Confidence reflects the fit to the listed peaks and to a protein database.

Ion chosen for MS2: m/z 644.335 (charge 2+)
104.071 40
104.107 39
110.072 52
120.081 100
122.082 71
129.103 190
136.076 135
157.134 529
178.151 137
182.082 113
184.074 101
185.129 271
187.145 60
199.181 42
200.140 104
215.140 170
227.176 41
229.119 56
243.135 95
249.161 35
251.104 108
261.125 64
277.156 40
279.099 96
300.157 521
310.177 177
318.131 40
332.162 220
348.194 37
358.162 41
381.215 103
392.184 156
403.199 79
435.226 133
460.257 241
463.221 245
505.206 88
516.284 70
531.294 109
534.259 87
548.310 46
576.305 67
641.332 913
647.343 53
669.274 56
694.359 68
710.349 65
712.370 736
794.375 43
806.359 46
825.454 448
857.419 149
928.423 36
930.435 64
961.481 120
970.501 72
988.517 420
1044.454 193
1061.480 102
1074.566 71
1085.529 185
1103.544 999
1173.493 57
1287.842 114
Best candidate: ALDYLAPYAKY (0.99)
Modifications: none | Theoretical neutral mass: 1286.6547 Da | Cleavages seen: 8 of 10 | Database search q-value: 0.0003 | Species: Homo sapiens | Observed mass: 1286.655 Da | Stretches of unproven order: A1-L2, P7-Y8
Fragment assignments:
- 1103.544: y9
- 641.332: y5
- 712.370: y6
- 157.134: a2
- 300.157: b3
- 825.454: y7
- 988.517: y8
- 185.129: b2
- 463.221: b4
- 460.257: PYAK internal
- 332.162: APY internal
- 1085.529: y9-H2O
- 310.177: y2
- 392.184: LDY internal
- 136.076: Imm-Y
- 435.226: a4
- 182.082: y1
- 251.104: DY-CO internal
- 200.140: AK internal
- 381.215: y3
- 279.099: DY internal
- 403.199: APYA internal
- 576.305: b5
- 261.125: PY internal
- 229.119: LD internal
- 647.343: b6
- 548.310: a5
- 277.156: YL internal
- 348.194: YLA internal
- 249.161: YL-CO internal

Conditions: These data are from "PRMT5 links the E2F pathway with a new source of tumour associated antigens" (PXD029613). Sample from Homo sapiens. Recorded for this sample: strain: HCT116; material: colon cancer cells. Digestion protocol: none (no protease). Spectrometer: Orbitrap Fusion Lumos.